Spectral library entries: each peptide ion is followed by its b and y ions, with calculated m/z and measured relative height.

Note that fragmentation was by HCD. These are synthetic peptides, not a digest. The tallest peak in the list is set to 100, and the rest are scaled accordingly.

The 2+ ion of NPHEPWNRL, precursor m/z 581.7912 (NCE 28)
'212.103': 2 [b2]
'349.162': 3 [b3]
'402.246': 1 [y3]
'476.243': 100 [y7^2]
'478.204': 4 [b4]
'516.244': 2 [b8^2]
'524.770': 12 [y8^2]
'588.325': 1 [y4]
'685.378': 55 [y5]
'814.421': 18 [y6]
'951.480': 8 [y7]

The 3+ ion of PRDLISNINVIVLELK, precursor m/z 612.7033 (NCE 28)
'260.197': 12 [y2]
'398.719': 15 [b7^2]
'455.261': 26 [b8^2]
'482.272': 16 [b4]
'502.324': 19 [y4]
'512.283': 56 [b9^2]
'561.817': 34 [b10^2]
'595.356': 20 [b5]
'601.392': 80 [y5]
'682.388': 17 [b6]
'714.476': 100 [y6]
'796.431': 98 [b7]
'813.544': 48 [y7]
'909.515': 34 [b8]
'927.587': 68 [y8]
'1023.558': 18 [b9]

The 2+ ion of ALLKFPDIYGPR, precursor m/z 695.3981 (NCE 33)
'175.119': 4 [y1]
'185.128': 33 [b2]
'272.172': 2 [y2]
'298.213': 10 [b3]
'329.193': 3 [y3]
'409.214': 4 [y7^2]
'426.307': 5 [b4]
'482.748': 4 [y8^2]
'492.257': 4 [y4]
'546.795': 14 [y9^2]
'573.376': 20 [b5]
'603.338': 6 [y10^2]
'605.341': 28 [y5]
'659.880': 2 [y11^2]
'670.429': 1 [b6]
'720.367': 5 [y6]
'785.456': 1 [b7]
'817.420': 100 [y7]
'964.489': 72 [y8]
'1061.603': 2 [b9]
'1092.584': 24 [y9]
'1205.668': 8 [y10]

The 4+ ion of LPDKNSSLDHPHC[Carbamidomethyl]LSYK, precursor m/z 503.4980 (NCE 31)
'147.113': 6 [y1]
'211.144': 3 [b2]
'310.176': 4 [y2]
'335.665': 1 [y5^2]
'371.690': 1 [b7^2]
'397.208': 4 [y3]
'404.195': 3 [y6^2]
'423.873': 1 [y10^3]
'452.721': 25 [y7^2]
'481.894': 1 [y12^3]
'485.746': 1 [b9^2]
'510.292': 2 [y4]
'521.250': 9 [y8^2]
'554.275': 1 [b10^2]
'562.607': 10 [y14^3]
'568.309': 1 [b5]
'578.764': 4 [y9^2]
'600.949': 11 [y15^3]
'622.293': 1 [b16^3]
'633.300': 100 [y16^3]
'635.306': 6 [y10^2]
'670.323': 7 [y5]
'671.331': 3 [b12^2]
'678.822': 6 [y11^2]
'722.338': 8 [y12^2]
'742.373': 1 [b7]
'751.346': 2 [b13^2]
'779.359': 16 [y13^2]
'807.382': 5 [y6]
'843.407': 8 [y14^2]
'900.920': 7 [y15^2]
'904.435': 14 [y7]
'970.484': 1 [b9]
'1041.493': 2 [y8]
'1156.520': 1 [y9]

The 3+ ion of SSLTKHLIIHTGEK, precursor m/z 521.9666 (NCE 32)
'147.113': 33 [y1]
'175.071': 34 [b2]
'286.145': 39 [y5^2]
'327.682': 6 [b6^2]
'333.177': 20 [y3]
'342.687': 17 [y6^2]
'384.224': 28 [b7^2]
'389.203': 14 [b4]
'434.225': 68 [y4]
'440.766': 15 [b8^2]
'524.301': 77 [y9^2]
'565.838': 7 [b10^2]
'571.283': 84 [y5]
'588.348': 23 [y10^2]
'638.872': 83 [y11^2]
'654.357': 22 [b6]
'684.367': 100 [y6]
'695.414': 79 [y12^2]
'709.394': 22 [b13^2]
'738.930': 33 [y13^2]
'767.441': 44 [b7]
'797.452': 73 [y7]
'880.525': 22 [b8]
'910.536': 38 [y8]
'993.609': 14 [b9]
'1047.595': 32 [y9]

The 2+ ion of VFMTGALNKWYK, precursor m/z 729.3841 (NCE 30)
'147.113': 48 [y1]
'247.144': 100 [b2]
'310.176': 10 [y2]
'540.795': 39 [y9^2]
'606.316': 53 [y10^2]
'679.850': 51 [y11^2]
'720.375': 63 [b7]
'738.393': 9 [y5]
'851.477': 12 [y6]
'979.536': 61 [y8]
'1080.584': 72 [y9]
'1211.624': 66 [y10]

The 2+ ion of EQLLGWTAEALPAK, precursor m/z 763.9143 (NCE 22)
'147.113': 2 [y1]
'218.150': 2 [y2]
'258.108': 26 [b2]
'315.203': 66 [y3]
'371.193': 33 [b3]
'428.287': 12 [y4]
'484.277': 18 [b4]
'499.324': 6 [y5]
'541.298': 7 [b5]
'578.822': 4 [y11^2]
'628.366': 7 [y6]
'635.364': 8 [y12^2]
'699.393': 18 [y13^2]
'699.404': 18 [y7]
'727.377': 11 [b6]
'800.451': 50 [y8]
'828.425': 3 [b7]
'899.462': 2 [b8]
'986.531': 26 [y9]
'1028.505': 2 [b9]
'1043.552': 100 [y10]
'1099.542': 5 [b10]
'1156.636': 31 [y11]
'1212.626': 14 [b11]
'1269.720': 20 [y12]